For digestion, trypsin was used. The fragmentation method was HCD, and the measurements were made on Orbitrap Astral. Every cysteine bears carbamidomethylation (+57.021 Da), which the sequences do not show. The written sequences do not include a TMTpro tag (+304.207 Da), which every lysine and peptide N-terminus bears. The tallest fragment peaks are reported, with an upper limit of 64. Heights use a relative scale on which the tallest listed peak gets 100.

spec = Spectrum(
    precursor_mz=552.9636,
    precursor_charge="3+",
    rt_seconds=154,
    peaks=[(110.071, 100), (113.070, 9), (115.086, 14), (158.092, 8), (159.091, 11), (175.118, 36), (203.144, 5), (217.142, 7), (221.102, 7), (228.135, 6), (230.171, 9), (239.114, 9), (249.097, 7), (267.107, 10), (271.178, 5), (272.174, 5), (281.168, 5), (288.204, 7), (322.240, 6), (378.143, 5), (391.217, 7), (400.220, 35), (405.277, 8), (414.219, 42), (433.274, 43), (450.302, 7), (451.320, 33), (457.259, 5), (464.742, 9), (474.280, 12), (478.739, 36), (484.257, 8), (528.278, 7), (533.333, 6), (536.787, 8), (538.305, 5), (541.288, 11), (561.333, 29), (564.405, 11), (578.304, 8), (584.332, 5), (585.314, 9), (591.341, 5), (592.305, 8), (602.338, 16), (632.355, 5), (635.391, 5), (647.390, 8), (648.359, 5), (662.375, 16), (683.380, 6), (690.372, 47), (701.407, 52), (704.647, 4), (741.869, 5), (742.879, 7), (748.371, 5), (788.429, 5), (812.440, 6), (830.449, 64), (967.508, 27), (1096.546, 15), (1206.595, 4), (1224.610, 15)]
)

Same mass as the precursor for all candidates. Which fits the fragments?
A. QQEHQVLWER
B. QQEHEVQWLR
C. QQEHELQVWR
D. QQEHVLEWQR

QQEHEVQWLR, option B.

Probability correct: 99%
Assigned peaks:
m/z 110.071: imm. H
m/z 158.092: y1-NH3
m/z 159.091: imm. W
m/z 175.118: y1
m/z 228.135: int. VQ
m/z 239.114: int. EH-CO
m/z 249.097: int. EH-H2O
m/z 267.107: int. EH
m/z 271.178: y2-NH3
m/z 288.204: y2
m/z 405.277: a1
m/z 414.219: b4^2
m/z 433.274: b1
m/z 457.259: y3-NH3
m/z 474.280: y3
m/z 478.739: b5^2
m/z 484.257: y7^2
m/z 528.278: b6^2
m/z 533.333: a2
m/z 561.333: b2
m/z 584.332: y4-H2O
m/z 585.314: y4-NH3
m/z 592.305: b7^2
m/z 602.338: y4
m/z 662.375: a3
m/z 690.372: b3
m/z 701.407: y5
m/z 812.440: y6-H2O
m/z 830.449: y6
m/z 967.508: y7
m/z 1096.546: y8
m/z 1206.595: y9-H2O
m/z 1224.610: y9